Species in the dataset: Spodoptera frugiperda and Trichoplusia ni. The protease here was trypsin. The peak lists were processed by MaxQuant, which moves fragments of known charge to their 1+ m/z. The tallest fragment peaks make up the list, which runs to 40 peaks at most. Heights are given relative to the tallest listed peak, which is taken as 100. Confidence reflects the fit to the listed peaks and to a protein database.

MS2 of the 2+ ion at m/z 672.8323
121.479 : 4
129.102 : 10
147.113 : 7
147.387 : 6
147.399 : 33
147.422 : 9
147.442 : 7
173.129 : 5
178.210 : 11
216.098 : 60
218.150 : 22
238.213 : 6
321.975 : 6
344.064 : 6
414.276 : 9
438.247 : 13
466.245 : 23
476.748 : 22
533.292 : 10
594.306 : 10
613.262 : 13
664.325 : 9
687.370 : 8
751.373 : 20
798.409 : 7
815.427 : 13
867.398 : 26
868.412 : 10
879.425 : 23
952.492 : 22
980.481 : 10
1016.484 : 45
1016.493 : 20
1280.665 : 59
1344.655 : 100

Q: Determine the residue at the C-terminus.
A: K, that is, lysine.

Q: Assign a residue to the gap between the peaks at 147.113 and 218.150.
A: Between the peaks lies a gap of 71.037, matching alanine (A), for which the residue mass is 71.037.

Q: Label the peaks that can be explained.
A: [(129.102, "y1-H2O"), (147.113, "y1"), (216.098, "b2"), (218.150, "y2"), (438.247, "a4"), (466.245, "b4"), (594.306, "b5"), (687.370, "y7-CH4SO"), (751.373, "y7"), (815.427, "y8-CH4SO"), (867.398, "b8"), (879.425, "y8"), (952.492, "a9"), (980.481, "b9"), (1016.484, "y9"), (1344.655, "precursor")]

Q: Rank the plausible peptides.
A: SQLHQSADLM(ox)AK
ID confidence: high